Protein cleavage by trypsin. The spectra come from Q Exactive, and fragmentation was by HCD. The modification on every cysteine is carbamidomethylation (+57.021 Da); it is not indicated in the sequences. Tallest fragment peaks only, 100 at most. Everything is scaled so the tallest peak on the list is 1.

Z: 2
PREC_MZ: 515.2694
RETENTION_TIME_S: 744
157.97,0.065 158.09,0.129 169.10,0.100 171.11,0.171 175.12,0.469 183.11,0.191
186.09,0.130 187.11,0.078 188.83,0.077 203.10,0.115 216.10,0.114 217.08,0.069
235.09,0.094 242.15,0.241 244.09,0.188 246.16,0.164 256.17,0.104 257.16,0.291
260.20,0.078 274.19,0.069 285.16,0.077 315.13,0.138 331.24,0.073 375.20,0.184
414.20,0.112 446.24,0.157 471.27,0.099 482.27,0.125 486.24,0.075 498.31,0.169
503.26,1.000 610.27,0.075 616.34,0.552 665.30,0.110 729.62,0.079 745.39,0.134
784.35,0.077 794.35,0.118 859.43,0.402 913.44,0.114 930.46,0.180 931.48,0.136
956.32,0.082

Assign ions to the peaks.
y(4)+ = 375.20 | y(5)+ = 446.24 | y(6)+ = 503.26 | y(7)+ = 616.34 | y(8)+ = 745.39 | y(9)+ = 859.43 | y(10)+ = 930.46 | b(2)+ = 171.11 | b(3)+ = 285.16 | b(4)+ = 414.20 | y(2)-NH3+ = 187.11 | y(6)-NH3+ = 486.24 | y(10)-NH3+ = 913.44 | a(3)+ = 257.16 | internal-AN-CO = 158.09 | internal-AN = 186.09 | internal-NE-CO = 216.10 | internal-LGA = 242.15 | internal-NE = 244.09 | internal-ANE = 315.13

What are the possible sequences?
VANELGAGNGK [99%]

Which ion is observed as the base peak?
For m/z 503.26, the assignment is y(6)+: the last 6 residues (GAGNGK), charge 1+.